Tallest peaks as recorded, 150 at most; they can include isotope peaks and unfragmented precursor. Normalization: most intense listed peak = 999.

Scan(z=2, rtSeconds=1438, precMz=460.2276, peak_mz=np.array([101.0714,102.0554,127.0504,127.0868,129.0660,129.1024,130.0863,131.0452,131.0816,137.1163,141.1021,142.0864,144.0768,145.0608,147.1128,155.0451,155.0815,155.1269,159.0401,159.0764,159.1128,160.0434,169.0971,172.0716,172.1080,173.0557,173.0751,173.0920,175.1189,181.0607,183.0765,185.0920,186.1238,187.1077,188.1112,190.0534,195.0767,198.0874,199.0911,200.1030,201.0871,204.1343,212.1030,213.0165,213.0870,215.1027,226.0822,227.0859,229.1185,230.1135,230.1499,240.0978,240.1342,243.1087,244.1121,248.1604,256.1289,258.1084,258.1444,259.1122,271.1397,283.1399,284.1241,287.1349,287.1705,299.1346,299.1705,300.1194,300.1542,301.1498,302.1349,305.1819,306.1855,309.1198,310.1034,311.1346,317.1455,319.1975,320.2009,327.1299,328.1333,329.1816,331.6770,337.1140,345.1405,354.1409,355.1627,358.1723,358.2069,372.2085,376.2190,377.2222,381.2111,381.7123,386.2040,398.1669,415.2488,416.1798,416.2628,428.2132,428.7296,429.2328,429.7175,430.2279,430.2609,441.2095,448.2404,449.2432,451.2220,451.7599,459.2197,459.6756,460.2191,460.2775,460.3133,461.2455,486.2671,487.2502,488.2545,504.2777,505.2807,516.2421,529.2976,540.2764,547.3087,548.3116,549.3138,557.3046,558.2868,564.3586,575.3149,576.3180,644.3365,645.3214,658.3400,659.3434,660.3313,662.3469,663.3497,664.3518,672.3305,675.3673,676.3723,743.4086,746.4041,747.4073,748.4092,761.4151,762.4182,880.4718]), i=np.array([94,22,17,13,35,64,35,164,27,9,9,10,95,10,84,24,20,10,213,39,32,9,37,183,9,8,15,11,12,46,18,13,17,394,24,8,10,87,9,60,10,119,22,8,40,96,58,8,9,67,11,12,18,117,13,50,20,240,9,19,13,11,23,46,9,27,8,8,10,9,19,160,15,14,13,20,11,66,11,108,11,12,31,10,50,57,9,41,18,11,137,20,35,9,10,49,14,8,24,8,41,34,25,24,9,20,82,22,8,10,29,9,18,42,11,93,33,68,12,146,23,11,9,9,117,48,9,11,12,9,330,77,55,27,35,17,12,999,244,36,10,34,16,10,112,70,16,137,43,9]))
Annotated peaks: immonium Q 101.0714, y1-H2O 129.1024, y1-NH3 130.0863, a1 131.0452, SA-CO internal 131.0816, y1 147.1128, AT-H2O internal 155.0815, b1 159.0401, SA internal 159.0764, b1 isotope 160.0434, AQ-CO internal 172.1080, AT internal 173.0920, y2-H2O 186.1238, y2-NH3 187.1077, y2-NH3 isotope 188.1112, AQ internal 200.1030, y2 204.1343, a2 230.1135, b2-H2O 240.0978, VSA-H2O internal 240.1342, b2 258.1084, VSA internal 258.1444, b2 isotope 259.1122, AQA internal 271.1397, QAT-H2O internal 283.1399, SAQ internal 287.1349, y3-H2O 287.1705, QAT internal 301.1498, y3 305.1819, y3 isotope 306.1855, a3 317.1455, b3-H2O 327.1299, b3-H2O isotope 328.1333, y7++ 331.6770, b3 345.1405, SAQA internal 358.1723, y4-H2O 358.2069, y8-H2O++ 372.2085, y4 376.2190, y4 isotope 377.2222, y8++ 381.2111, y8++ isotope 381.7123, VSAQ internal 386.2040, b4-H2O 398.1669, b4 416.1798, precursor-H2O++ 451.2220, y5-H2O 486.2671, y5-NH3 487.2502, y5-NH3 isotope 488.2545, y5 504.2777, y5 isotope 505.2807, y6-H2O 557.3046, y6-NH3 558.2868, y6 575.3149, y6 isotope 576.3180, y7-H2O 644.3365, y7-NH3 645.3214, y7 662.3469, y7 isotope 663.3497, y7 2nd isotope 664.3518, y8-H2O 743.4086, y8 761.4151, y8 isotope 762.4182
Top hit: (+43.01)-DVSAQATGK (0.99)
Modifications: carbamylation on the N-terminus
Formula: C36H62N12O16

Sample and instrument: Sample: Homo sapiens. Conditions of this sample: material: cells; strain: 143B.TK- and its rho0 derivative (mixed); method: SILAC labelling, Q Exactive; silac mix: rho0 cells versus parental 143B.TK- cells. The peptides come from proteins digested with trypsin. Fragmentation used: HCD.